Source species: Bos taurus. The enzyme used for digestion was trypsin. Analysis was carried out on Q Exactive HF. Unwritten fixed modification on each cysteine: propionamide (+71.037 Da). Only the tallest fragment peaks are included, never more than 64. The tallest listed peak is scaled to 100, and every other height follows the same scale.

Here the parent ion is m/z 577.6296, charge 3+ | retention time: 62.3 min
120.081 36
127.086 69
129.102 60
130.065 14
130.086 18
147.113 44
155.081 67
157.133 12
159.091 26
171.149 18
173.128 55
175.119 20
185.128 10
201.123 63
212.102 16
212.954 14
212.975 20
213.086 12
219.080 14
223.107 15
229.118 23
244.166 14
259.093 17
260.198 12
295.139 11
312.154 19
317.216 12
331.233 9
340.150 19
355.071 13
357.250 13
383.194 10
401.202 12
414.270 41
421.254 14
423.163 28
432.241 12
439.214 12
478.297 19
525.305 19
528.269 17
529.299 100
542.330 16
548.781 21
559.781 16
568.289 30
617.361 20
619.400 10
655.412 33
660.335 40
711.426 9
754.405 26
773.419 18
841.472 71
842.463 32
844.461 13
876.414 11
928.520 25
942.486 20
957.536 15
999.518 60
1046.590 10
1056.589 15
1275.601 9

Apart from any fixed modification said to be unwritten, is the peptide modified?
Yes - oxidation on M6.

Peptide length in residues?
15 residues in total.

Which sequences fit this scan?
1) EEVVAM[Oxidation]QSWLQGPLK	99%

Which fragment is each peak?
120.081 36 n/a
127.086 69 n/a
129.102 60 y1-H2O+
130.065 14 n/a
130.086 18 y1-NH3+
147.113 44 y1+
155.081 67 n/a
157.133 12 n/a
159.091 26 imm W
171.149 18 n/a
173.128 55 n/a
175.119 20 n/a
185.128 10 n/a
201.123 63 n/a
212.102 16 n/a
212.954 14 n/a
212.975 20 n/a
213.086 12 n/a
219.080 14 n/a
223.107 15 n/a
229.118 23 n/a
244.166 14 n/a
259.093 17 b2+
260.198 12 y2+
295.139 11 n/a
312.154 19 n/a
317.216 12 n/a
331.233 9 n/a
340.150 19 b3-H2O+
355.071 13 n/a
357.250 13 y3+
383.194 10 n/a
401.202 12 n/a
414.270 41 y4+
421.254 14 y7++
423.163 28 n/a
432.241 12 n/a
439.214 12 b4-H2O+
478.297 19 n/a
525.305 19 y5-NH3+
528.269 17 b5+
529.299 100 n/a
542.330 16 y5+
548.781 21 n/a
559.781 16 n/a
568.289 30 n/a
617.361 20 n/a
619.400 10 n/a
655.412 33 y6+
660.335 40 n/a
711.426 9 n/a
754.405 26 n/a
773.419 18 n/a
841.472 71 n/a
842.463 32 n/a
844.461 13 n/a
876.414 11 n/a
928.520 25 y8+
942.486 20 n/a
957.536 15 n/a
999.518 60 n/a
1046.590 10 n/a
1056.589 15 y9+
1275.601 9 n/a

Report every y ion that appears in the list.
y1, y2, y3, y4, y5, y6, y7, y8 and y9.

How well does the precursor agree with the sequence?
Calc. m/z 577.6309, error -2.3 ppm.

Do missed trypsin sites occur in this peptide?
No missed sites.